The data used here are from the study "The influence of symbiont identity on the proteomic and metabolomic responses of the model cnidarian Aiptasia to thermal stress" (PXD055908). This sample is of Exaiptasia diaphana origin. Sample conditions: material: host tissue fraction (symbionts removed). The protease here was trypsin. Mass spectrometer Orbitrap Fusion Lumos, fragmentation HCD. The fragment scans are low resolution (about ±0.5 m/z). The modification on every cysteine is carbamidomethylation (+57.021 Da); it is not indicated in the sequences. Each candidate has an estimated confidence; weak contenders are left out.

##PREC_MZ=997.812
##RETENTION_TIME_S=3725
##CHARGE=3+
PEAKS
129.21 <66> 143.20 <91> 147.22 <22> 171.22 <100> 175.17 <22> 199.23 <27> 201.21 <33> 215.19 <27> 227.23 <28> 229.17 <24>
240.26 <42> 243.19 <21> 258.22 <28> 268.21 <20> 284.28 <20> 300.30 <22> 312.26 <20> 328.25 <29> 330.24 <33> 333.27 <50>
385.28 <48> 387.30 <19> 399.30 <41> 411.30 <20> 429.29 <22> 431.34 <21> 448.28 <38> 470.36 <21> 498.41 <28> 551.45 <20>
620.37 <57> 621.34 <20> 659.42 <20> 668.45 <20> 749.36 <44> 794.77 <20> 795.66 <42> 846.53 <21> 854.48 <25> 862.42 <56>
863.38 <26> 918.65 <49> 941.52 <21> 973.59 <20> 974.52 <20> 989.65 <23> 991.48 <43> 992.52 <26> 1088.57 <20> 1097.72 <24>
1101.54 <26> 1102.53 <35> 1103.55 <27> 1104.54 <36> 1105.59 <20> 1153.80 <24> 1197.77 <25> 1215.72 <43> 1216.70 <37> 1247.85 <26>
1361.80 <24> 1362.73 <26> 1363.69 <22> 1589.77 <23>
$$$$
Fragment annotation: [(129.21, "y1-H2O"), (143.20, "a2"), (147.22, "y1"), (171.22, "b2"), (258.22, "y2-H2O"), (300.30, "b6++"), (333.27, "y3"), (385.28, "b4"), (431.34, "y4-NH3"), (448.28, "y4"), (470.36, "a5"), (498.41, "b5"), (620.37, "y6"), (621.34, "y6 M+1"), (668.45, "b7-H2O"), (749.36, "y7"), (854.48, "y15++"), (862.42, "y8"), (863.38, "y8 M+1"), (918.65, "y16++"), (941.52, "y25+++"), (991.48, "y9"), (992.52, "y9 M+1"), (1104.54, "y10"), (1105.59, "y10 M+1"), (1153.80, "y20++"), (1247.85, "y22++"), (1361.80, "y24++"), (1362.73, "y12-H2O"), (1363.69, "y12-H2O M+1")]
Peptide: AVVDLTSLEVEKPTEM(+15.99)ELELEGDDGEK (0.99)
Theoretical neutral mass: 2990.4166 Da | Measured neutral mass: 2990.414 Da | Order taken from the database: A1-V2, L8-E11, P13-E17, G22-D23, G25-E26